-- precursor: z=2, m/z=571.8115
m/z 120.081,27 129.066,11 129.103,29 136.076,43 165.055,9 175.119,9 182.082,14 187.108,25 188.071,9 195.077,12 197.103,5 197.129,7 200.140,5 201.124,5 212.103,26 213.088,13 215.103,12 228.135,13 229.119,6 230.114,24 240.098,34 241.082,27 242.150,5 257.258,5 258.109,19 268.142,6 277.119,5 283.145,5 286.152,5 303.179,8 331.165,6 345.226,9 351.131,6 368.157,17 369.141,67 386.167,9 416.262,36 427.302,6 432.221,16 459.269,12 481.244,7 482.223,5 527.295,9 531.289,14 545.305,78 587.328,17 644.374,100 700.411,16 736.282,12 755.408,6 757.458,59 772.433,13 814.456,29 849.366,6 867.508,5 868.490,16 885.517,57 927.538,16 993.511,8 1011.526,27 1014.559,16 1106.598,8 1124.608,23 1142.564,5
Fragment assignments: 345.226 is y3 +GRL, 416.262 is y4 +A, 545.305 is y5 +E, 644.374 is y6 +V, 757.458 is y7 +L, 885.517 is y8 +Q, 1014.559 is y9 +E, 258.109 is b2 +QE, 386.167 is b3 +Q, 1011.526 is b9, 527.295 is y5-H2O, 867.508 is y8-H2O, 868.490 is y8-NH3, 240.098 is b2-H2O, 241.082 is b2-NH3, 368.157 is b3-H2O, 369.141 is b3-NH3, 481.244 is b4-H2O, 482.223 is b4-NH3, 993.511 is b9-H2O, 230.114 is a2, 129.066 is int. AG, 201.124 is int. VE-CO, 229.119 is int. VE, 242.150 is int. QL
Likeliest peptide: QEQLVEAGRL
Est. probability: 0.99
Modified residues: none
Elemental formula: C48H83N15O17
Monoisotopic mass: 1141.6091 Da
Precursor mass error: -0.6 ppm
Bonds covered: 8 of 9
Protein: Talin-1 (TLN1, Q9Y490)
Protein positions: 733-742

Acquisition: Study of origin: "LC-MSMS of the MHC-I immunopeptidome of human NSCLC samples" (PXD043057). Sample source (organism): Homo sapiens. Experimental condition: material: lung tumor tissue; clinical group: non-small cell lung carcinoma; extract: MHC class I immunoprecipitation (W6/32), eluted peptides. No digest: the peptides were measured without adding a protease. MS instrument: orbitrap.